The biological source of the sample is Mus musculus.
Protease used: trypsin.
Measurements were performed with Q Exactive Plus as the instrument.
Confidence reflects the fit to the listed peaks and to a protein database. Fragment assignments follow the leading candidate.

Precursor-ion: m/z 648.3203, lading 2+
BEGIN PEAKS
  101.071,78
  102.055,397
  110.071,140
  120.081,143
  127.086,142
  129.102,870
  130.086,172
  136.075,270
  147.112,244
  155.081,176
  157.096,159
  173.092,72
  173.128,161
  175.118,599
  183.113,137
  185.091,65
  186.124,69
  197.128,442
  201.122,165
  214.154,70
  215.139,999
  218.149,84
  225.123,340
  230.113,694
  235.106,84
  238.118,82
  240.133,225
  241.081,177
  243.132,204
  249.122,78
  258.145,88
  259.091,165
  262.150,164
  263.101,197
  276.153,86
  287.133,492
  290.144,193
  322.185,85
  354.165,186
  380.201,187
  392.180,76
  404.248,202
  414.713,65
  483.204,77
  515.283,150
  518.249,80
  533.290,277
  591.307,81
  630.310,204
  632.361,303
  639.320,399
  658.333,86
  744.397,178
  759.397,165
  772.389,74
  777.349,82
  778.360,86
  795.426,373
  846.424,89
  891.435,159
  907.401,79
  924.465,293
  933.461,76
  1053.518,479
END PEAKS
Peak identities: y_1 147.112; y_2 276.153; y_3 404.248; y_4 533.290; y_5 632.361; y_6 795.426; y_7 924.465; y_8 1053.518; b_2 243.132; y_1-H2O 129.102; y_1-NH3 130.086; y_2-H2O 258.145; y_4-H2O 515.283; y_8-H2O^2 518.249; b_2-H2O 225.123; b_3-H2O 354.165; b_4-H2O 483.204; a_1 102.055; a_2 215.139; precursor-H2O^2 639.320; internal EE-H2O 241.081; internal EE 259.091; internal EYV 392.180; Y immonium 136.075
Peptide call: ELEEYVEKEK
ID confidence: secure
Formula: C57H90N12O22
Theoretical neutral mass: 1294.6293 Da
Error: -2.5 ppm
Share of listed intensity explained: 51%
Backbone bonds with an ion: 8 of 9
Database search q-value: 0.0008
Precursor neutral mass: 1294.626 Da
Stretches of unproven order: E1-L2